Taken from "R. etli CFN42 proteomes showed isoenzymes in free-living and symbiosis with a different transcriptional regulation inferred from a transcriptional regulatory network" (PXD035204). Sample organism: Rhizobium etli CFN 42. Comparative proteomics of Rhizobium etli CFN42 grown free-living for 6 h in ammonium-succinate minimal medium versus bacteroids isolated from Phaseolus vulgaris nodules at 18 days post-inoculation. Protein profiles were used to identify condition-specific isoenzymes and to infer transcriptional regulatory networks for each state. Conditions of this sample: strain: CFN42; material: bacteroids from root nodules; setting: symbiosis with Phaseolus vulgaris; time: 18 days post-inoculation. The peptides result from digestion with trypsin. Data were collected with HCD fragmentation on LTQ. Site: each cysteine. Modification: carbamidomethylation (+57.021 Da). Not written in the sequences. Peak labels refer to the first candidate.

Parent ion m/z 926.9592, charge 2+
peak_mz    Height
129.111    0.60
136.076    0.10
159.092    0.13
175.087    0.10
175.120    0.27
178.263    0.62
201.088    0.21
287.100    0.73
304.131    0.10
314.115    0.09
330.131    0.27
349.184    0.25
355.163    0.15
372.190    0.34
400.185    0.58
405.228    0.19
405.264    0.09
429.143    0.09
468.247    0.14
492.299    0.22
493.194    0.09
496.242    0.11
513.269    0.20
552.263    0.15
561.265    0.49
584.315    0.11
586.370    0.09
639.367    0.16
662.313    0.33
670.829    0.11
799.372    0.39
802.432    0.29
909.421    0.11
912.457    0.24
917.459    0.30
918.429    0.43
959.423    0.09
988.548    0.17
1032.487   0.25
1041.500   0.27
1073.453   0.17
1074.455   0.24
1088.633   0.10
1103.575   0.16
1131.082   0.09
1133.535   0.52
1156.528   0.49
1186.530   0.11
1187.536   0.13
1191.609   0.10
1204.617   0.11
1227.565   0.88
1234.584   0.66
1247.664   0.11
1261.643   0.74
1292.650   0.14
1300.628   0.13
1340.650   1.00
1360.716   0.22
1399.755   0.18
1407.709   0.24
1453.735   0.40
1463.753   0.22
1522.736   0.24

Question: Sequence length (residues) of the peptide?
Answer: Its length is 17 residues.

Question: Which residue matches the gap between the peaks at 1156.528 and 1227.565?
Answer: It works out to 71.037, which fits alanine (A) (residue mass 71.037).

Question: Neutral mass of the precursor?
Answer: Multiplying (m/z − 1.00728) by 2 gives a neutral mass of 1851.904 Da.

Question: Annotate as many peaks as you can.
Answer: 175.120 y1, 349.184 y3, 561.265 y5, 662.313 y6, 799.372 y7, 912.457 y8, 1041.500 y9, 1156.528 y10, 1227.565 y11, 1340.650 y12, 670.829 y12++, 1453.735 y13, 287.100 b3, 400.185 b4, 513.269 b5, 1191.609 b11, 1292.650 b12, 496.242 b5-NH3, 372.190 a4

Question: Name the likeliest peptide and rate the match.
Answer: DGNIILADEIHTPDSSR [secure]

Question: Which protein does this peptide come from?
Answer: Phosphoribosylaminoimidazole-succinocarboxamide synthase (purC, Q2K4S0), residues 209 to 225.